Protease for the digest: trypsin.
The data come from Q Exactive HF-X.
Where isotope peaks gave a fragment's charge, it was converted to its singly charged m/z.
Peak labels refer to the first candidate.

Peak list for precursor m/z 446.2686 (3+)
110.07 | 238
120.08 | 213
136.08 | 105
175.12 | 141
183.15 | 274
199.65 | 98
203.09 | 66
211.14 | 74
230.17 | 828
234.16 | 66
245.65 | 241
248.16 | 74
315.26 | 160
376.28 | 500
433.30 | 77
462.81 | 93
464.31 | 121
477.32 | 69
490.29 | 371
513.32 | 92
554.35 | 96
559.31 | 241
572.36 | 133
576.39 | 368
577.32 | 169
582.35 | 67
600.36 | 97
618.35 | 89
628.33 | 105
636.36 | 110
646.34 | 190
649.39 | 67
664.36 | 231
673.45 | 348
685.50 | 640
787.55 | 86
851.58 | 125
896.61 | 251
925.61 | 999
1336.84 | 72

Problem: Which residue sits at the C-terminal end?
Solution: Lysine (K)

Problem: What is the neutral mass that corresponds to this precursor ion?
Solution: (m/z − 1.00728) × 3 = 1335.784 Da.

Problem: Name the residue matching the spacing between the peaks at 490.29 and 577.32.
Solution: Taking the difference yields 87.03, in agreement with serine (S), residue mass 87.03.

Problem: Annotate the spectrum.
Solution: 376.28 is y1 +K[TMT6plex] | 576.39 is y3 +LS | 673.45 is y4 +P | 490.29 is b2 +[TMT6plex]-IM[Oxidation] | 577.32 is b3 +S | 664.36 is b4 +S | 513.32 is b3-64 | 559.31 is b3-18 | 600.36 is b4-64 | 646.34 is b4-18 | 315.26 is a1 | 636.36 is a4 | 230.17 is tag ion

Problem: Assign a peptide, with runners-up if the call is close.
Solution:
  [TMT6plex]-IM[Oxidation]SSPLSK[TMT6plex] - 0.99

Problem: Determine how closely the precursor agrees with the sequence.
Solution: The theoretical value, m/z 446.2685, yields a relative error of +0.2 ppm.

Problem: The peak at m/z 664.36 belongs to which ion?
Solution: That peak, m/z 664.36, is b4: the first 4 residues (IMSS), charge 1+.

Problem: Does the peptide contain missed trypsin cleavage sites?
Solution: There are none.